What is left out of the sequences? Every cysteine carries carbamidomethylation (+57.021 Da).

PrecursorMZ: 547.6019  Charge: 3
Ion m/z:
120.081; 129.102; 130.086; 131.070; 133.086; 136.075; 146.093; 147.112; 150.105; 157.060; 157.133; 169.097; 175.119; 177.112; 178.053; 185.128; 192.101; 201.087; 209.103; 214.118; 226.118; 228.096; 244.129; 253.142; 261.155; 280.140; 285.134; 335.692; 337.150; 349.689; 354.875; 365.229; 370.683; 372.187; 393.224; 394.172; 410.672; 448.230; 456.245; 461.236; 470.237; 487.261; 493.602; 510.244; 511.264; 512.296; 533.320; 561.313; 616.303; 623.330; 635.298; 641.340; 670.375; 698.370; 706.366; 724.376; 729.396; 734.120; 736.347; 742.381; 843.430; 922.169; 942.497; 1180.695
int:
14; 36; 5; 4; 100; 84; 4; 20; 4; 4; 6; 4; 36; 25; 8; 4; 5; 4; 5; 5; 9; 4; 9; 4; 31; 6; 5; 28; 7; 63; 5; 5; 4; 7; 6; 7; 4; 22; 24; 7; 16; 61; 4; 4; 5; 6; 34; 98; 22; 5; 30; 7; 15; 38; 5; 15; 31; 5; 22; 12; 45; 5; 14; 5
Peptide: LAAHFTTYTSSAENK, 99%
Calculated monoisotopic mass: 1639.7842 Da | Precursor error: -0.2 ppm | Measured neutral mass: 1639.784 Da
Peak labels: 120.08 imm F, 129.10 y1-H2O, 130.09 y1-NH3, 136.08 imm Y, 147.11 y1, 157.13 a2, 185.13 b2, 244.13 y2-NH3, 261.16 y2, 280.14 int(AAH), 365.23 a4, 372.19 y3-H2O, 393.22 b4, 461.24 y4, 623.33 b6-H2O, 635.30 y6, 641.34 b6, 724.38 b7-H2O, 736.35 y7, 742.38 b7

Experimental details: The enzyme used for digestion was trypsin. For these measurements the instrument was Orbitrap Fusion.